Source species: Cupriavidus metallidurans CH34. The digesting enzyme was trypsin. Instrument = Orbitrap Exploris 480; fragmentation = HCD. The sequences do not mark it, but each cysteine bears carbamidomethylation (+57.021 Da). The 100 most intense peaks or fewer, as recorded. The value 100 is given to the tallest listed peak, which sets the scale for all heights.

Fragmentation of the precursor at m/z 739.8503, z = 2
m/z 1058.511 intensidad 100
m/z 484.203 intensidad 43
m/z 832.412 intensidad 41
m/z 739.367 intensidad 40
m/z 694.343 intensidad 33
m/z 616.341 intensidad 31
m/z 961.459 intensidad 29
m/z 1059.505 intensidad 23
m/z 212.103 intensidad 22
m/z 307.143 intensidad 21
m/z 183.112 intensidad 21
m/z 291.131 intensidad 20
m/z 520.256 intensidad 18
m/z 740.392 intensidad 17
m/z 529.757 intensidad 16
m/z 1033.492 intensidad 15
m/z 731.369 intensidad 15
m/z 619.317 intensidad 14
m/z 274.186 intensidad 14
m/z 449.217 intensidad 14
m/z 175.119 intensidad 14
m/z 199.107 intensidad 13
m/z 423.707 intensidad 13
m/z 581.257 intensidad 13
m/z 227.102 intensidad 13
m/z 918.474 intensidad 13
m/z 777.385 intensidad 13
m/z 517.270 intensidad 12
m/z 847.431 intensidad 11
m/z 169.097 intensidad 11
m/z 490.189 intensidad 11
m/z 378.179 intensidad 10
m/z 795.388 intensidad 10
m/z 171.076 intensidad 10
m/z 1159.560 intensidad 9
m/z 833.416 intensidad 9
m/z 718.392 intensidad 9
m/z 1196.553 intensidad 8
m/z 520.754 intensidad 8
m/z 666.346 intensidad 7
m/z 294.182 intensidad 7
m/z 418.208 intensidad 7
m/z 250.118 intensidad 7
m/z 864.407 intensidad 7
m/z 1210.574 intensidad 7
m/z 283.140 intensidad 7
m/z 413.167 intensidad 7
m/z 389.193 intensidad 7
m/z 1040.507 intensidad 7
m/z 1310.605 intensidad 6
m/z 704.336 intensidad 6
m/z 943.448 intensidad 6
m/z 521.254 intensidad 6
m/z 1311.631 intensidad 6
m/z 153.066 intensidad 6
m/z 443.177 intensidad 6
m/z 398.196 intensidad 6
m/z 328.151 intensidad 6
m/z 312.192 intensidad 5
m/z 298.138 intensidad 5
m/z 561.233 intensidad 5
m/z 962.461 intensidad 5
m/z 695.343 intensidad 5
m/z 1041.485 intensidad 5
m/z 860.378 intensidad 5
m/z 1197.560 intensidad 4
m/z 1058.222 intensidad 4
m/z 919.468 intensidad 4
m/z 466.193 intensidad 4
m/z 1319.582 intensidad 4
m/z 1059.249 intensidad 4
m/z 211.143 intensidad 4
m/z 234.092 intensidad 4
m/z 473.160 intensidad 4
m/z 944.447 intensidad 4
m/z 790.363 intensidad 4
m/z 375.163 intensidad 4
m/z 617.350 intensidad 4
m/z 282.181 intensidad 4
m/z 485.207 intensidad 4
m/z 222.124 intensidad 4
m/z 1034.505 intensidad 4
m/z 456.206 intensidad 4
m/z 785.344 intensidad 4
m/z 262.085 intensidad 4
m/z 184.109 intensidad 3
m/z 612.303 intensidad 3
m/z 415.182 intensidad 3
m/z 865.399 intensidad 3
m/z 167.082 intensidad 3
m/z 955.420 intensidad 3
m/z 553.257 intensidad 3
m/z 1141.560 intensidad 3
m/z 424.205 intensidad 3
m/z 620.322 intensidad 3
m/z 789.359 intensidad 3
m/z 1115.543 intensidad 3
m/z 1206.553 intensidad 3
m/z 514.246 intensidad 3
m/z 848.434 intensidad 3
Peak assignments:
- y2+, 307.143
- y3+, 378.179
- y4+, 449.217
- y5+, 520.256
- y6+, 619.317
- y7+, 718.392
- y8+, 847.431
- y9+, 918.474
- y10+, 1033.492
- y11+, 1196.553
- y12+, 1310.605
- y13++, 704.336
- b2+, 169.097
- b3+, 283.140
- b5+, 561.233
- b8+, 860.378
- y5+ 13C, 521.254
- y6+ 13C, 620.322
- y8+ 13C, 848.434
- y11+ 13C, 1197.560
Interpretation: APNYDAEVVAAACK
Confidence in the match: near certain
Elemental formula: C63H99N17O22S | Error: -0.7 ppm | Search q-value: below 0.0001